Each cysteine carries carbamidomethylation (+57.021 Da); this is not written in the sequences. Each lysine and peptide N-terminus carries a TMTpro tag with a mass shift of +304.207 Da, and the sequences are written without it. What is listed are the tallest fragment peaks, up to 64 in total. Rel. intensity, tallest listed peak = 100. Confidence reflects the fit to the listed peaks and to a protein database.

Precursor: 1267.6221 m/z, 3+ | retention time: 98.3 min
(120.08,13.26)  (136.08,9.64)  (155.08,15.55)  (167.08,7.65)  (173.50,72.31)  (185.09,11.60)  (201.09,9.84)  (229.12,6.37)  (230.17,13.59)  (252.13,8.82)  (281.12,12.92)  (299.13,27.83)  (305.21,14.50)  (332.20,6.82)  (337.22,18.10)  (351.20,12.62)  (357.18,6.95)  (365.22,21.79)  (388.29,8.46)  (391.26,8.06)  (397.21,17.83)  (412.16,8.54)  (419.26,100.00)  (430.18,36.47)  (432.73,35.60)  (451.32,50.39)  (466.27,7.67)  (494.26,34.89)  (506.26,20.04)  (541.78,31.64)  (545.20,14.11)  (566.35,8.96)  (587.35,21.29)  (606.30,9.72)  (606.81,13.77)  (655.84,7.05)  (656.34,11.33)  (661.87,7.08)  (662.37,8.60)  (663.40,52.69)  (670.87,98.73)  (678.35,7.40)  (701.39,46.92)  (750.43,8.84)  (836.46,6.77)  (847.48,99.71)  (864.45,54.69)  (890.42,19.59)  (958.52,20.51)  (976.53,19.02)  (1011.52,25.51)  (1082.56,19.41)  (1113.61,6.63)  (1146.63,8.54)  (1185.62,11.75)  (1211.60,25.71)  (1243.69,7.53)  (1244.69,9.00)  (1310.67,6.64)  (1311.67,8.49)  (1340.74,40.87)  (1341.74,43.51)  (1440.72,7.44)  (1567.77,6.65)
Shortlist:
* NPANYFAEVEQMAFDPSNMPPGIEPSPDK: 99%
Elemental formula: C157[13C]14H256N36[15N]4O53S2
Calculated monoisotopic mass: 3799.8359 Da
Precursor error: +2.3 ppm
Backbone bonds with an ion: 18 of 28
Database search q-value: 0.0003
Identified fragments: {"y1": 451.32, "y2": 566.35, "y3": 663.40, "y3++": 332.20, "y4": 750.43, "y5": 847.48, "y6": 976.53, "y8": 1146.63, "y9": 1243.69, "y10": 1340.74, "y10++": 670.87, "b1": 419.26, "b3": 587.35, "b4": 701.39, "b5": 864.45, "b6": 1011.52, "b7": 1082.56, "b8": 1211.60, "b9": 1310.67, "b11": 1567.77, "y6-H2O": 958.52, "y10-H2O++": 661.87, "a1": 391.26, "a5": 836.46, "internal PG": 155.08, "internal PS-H2O": 167.08, "internal PS": 185.09, "internal AE": 201.09, "internal EV": 229.12, "internal PPG": 252.13, "internal PSN-H2O": 281.12, "internal PSN": 299.13, "internal VEQ": 357.18, "internal PPGI": 365.22, "internal PGIE": 397.21, "internal PSNM": 430.18, "internal PPGIE": 494.26, "imm F": 120.08, "imm Y": 136.08, "cleaved tag": 305.21, "y10-H2O++ 13C": 662.37, "y9 13C": 1244.69, "b9 13C": 1311.67, "y10 13C": 1341.74}

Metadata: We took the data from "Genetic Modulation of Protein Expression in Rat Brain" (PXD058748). The sample was obtained from Rattus norvegicus. Experimental condition: material: whole brain. Digest: trypsin. Measured on Orbitrap Fusion (HCD).